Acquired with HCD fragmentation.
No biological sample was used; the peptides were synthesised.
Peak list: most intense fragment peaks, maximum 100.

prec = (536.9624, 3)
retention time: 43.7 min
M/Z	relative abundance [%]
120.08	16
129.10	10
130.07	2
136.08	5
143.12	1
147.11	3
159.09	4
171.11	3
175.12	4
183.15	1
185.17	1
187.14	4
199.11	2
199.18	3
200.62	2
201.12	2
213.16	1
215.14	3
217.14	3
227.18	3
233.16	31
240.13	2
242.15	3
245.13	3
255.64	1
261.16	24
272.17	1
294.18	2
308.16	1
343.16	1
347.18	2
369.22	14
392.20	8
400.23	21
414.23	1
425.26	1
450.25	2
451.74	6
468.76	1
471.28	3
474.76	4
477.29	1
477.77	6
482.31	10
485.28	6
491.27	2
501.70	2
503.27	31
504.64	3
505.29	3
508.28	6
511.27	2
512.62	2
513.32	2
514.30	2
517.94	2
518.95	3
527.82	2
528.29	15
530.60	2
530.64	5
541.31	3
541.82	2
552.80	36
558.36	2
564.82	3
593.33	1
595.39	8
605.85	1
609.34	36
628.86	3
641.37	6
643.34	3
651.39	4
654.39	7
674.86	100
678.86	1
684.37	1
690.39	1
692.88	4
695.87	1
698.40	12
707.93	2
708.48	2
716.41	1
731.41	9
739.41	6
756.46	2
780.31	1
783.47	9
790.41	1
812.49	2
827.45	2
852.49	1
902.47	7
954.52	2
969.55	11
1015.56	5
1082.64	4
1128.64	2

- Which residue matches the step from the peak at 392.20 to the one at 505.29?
  Peak-to-peak difference 113.09; matches leucine or isoleucine (L/I), residue mass 113.08.

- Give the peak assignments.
  120.08 → immonium F
175.12 → y1
185.17 → internal LV-CO
187.14 → internal TL-CO
213.16 → internal LV
215.14 → internal TL
217.14 → internal LM-CO
233.16 → a2
245.13 → internal LM
261.16 → b2
392.20 → b3
450.25 → y12^3+
474.76 → y8^2+
477.29 → a4
503.27 → y9^2+
505.29 → b4
552.80 → y10^2+
609.34 → y11^2+
674.86 → y12^2+
731.41 → y13^2+

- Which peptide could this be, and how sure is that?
  FLMLVGGSTLC(cam)VRR
How sure: almost certain, 99%